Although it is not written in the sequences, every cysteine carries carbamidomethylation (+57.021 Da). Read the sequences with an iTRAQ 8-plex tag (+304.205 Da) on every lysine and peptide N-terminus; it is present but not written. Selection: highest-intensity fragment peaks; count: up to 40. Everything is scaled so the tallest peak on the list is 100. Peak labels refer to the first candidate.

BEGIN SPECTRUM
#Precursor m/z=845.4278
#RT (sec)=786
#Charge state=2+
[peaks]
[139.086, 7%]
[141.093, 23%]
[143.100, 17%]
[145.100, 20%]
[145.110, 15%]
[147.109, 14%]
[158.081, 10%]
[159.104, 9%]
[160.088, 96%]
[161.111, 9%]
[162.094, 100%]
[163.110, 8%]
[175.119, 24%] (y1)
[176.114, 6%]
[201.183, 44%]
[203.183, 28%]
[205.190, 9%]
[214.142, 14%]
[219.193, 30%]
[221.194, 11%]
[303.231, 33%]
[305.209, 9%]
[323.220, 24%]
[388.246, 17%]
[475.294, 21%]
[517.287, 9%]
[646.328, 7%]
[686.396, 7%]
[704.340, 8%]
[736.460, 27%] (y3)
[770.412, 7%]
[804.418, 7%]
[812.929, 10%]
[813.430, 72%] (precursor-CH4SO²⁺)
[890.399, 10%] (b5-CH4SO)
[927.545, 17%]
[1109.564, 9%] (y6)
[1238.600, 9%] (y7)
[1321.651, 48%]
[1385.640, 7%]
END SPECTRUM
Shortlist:
1. M[Oxidation]EEEDKER, probable
PTMs: oxidation on M1
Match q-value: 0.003
Neutral mass: 1688.841 Da

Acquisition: The analysed material came from Homo sapiens. Conditions of this sample: material: uterosacral ligament connective tissue. Protein cleavage by trypsin. Tandem mass spectra were obtained on Q Exactive.